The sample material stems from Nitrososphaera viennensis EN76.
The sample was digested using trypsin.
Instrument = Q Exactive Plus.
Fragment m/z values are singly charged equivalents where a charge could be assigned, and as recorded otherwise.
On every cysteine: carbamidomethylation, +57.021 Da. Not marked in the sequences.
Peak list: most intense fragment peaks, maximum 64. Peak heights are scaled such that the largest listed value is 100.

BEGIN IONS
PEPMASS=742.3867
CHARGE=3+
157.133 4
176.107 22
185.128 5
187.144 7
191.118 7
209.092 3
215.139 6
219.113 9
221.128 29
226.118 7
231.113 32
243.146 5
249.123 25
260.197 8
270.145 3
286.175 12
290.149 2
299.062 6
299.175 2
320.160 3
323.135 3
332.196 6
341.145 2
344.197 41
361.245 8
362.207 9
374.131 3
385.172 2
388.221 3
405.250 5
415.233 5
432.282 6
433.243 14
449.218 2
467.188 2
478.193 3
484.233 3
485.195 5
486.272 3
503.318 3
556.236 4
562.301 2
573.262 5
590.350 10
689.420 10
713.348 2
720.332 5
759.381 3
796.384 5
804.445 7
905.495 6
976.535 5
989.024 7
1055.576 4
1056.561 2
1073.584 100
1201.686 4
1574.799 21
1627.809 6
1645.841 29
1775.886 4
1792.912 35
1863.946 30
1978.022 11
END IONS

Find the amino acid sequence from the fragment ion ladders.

Precursor m/z = 742.3867, charge = 3+, neutral mass = 2224.138 Da.

Reading from the C-terminal end, the y series starts at water plus a proton (19.018):
y2 260.197: +241.179 = possibly K + L/I (order not shown)
y3 361.245: +101.048 = T
y4 432.282: +71.037 = A
y5 503.318: +71.036 = A
y6 590.350: +87.032 = S
y7 689.420: +99.070 = V
y8 804.445: +115.025 = D
y9 905.495: +101.050 = T
y10 976.535: +71.040 = A
y11 1073.584: +97.049 = P
y12 1201.686: +128.102 = K
y? 1574.799: +373.113 = an open gap
y? 1645.841: +71.042 = A
y? 1792.912: +147.071 = F
y? 1863.946: +71.034 = A
From the last y ion to the whole peptide (MH+): 361.20 = an open gap

b ions: N-terminus first, starting mass one proton (1.007):
b2 249.123: +248.116 = possibly F + T (order not shown)
b3 362.207: +113.084 = L/I
b4 433.243: +71.036 = A

These steps get as far as [gap 248.116]LAFA[gap 373.113]KPATDVSAAT[gap 241.179], leaving the gaps open. L stands for leucine or isoleucine, which have the same mass.

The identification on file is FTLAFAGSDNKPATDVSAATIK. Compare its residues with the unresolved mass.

Gap 248.116 -> FT (248.116)
Gap 373.113 -> GSDN (373.123)
Gap 241.179 -> IK (241.179)
The whole peptide comes to 2224.138 Da, against 2224.138 measured.

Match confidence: 0.99
Peak labels:
y2 260.20
y3 361.25
y4 432.28
y5 503.32
y6 590.35
y7 689.42
y8 804.45
y9 905.50
y10 976.54
y11 1073.58
y12 1201.69
y16 1574.80
y17 1645.84
y18 1792.91
y19 1863.95
y20++ 989.02
b2 249.12
b3 362.21
b4 433.24
y11-H2O 1055.58
y11-NH3 1056.56
b2-H2O 231.11
b3-H2O 344.20
b4-H2O 415.23
b5-H2O 562.30
a2 221.13
a4 405.25
int LA-CO 157.13
int LA 185.13
int TL-CO 187.14
int AF-CO 191.12
int TL 215.14
int AF 219.11
int NK 243.15
int PAT 270.15
int TLA 286.18
int AFA 290.15
int LAF 332.20
int GSDN 374.13
int PATD 385.17